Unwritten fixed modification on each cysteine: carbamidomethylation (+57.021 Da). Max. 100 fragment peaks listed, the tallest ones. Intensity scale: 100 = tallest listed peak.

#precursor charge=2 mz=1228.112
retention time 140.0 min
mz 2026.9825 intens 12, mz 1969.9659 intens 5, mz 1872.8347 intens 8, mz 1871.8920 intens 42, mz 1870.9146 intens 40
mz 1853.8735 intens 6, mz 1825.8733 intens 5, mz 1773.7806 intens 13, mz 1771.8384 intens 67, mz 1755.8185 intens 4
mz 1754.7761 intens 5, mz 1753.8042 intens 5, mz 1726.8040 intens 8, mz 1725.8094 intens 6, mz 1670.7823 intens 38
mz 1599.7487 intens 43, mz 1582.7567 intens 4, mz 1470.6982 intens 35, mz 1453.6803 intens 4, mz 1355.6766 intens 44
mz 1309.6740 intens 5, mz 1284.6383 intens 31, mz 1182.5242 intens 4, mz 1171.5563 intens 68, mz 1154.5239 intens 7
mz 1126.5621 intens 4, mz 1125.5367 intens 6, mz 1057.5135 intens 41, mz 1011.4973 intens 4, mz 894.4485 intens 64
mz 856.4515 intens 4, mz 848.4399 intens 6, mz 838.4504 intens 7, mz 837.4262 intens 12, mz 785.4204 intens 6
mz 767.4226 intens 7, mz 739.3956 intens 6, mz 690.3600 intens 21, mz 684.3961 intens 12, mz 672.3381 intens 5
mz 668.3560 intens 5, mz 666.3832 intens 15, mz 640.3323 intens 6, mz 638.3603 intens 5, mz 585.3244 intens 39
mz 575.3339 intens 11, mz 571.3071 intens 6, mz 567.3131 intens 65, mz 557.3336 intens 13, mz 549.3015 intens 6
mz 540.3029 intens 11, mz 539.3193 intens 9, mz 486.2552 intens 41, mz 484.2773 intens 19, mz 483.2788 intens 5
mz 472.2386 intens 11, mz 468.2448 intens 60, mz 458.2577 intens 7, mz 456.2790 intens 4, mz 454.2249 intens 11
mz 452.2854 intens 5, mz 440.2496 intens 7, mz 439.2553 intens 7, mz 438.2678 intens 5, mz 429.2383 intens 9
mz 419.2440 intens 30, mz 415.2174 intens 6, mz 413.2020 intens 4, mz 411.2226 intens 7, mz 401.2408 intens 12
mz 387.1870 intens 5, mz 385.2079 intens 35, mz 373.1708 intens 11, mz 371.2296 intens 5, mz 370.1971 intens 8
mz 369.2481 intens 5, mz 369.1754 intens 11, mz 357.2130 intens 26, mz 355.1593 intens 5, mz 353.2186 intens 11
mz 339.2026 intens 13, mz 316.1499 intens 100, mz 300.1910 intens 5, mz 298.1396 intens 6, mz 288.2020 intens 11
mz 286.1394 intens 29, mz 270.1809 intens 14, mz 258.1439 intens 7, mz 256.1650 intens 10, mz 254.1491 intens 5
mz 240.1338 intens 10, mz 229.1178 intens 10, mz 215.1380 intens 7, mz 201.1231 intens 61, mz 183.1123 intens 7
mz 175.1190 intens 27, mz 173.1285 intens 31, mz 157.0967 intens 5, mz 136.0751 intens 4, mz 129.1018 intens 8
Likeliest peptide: TVDIGVVTAEDALNYGFS[+27.9949]GVMLR (90%)
Modified residues: formylation on S18; Elemental formula: C108H171N27O36S; Matched intensity: 76%; Bonds covered: 20 of 22; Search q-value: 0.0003; From protein: NADH dehydrogenase [ubiquinone] iron-sulfur protein 2, mitochondrial (Ndufs2, Q91WD5); Position in protein: 272-294
Labelled peaks: {"129.1018": "int GV-CO", "136.0751": "imm(Y)", "157.0967": "int GV", "173.1285": "a2", "175.1190": "y1", "183.1123": "b2-H2O", "201.1231": "b2", "229.1178": "int DI", "256.1650": "int GVV", "270.1809": "int IGV", "286.1394": "int DIG", "288.2020": "y2", "298.1396": "b3-H2O", "300.1910": "int VVT", "316.1499": "b3", "357.2130": "int GVVT", "369.2481": "int IGVV", "371.2296": "int VVTA", "385.2079": "int VDIG", "401.2408": "a4", "411.2226": "b4-H2O", "419.2440": "y3", "429.2383": "b4", "458.2577": "a5", "468.2448": "b5-H2O", "486.2552": "b5", "567.3131": "b6-H2O", "575.3339": "y5", "585.3244": "b6", "666.3832": "b7-H2O", "684.3961": "b7", "690.3600": "y6", "767.4226": "b8-H2O", "837.4262": "y7", "894.4485": "y8", "1057.5135": "y9", "1154.5239": "y10-NH3", "1171.5563": "y10", "1284.6383": "y11", "1355.6766": "y12", "1453.6803": "y13-NH3", "1470.6982": "y13", "1599.7487": "y14", "1670.7823": "y15", "1771.8384": "y16", "1853.8735": "y17-NH3", "1870.9146": "y17", "1969.9659": "y18", "2026.9825": "y19"}

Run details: The material is from Mus musculus. Digest: trypsin.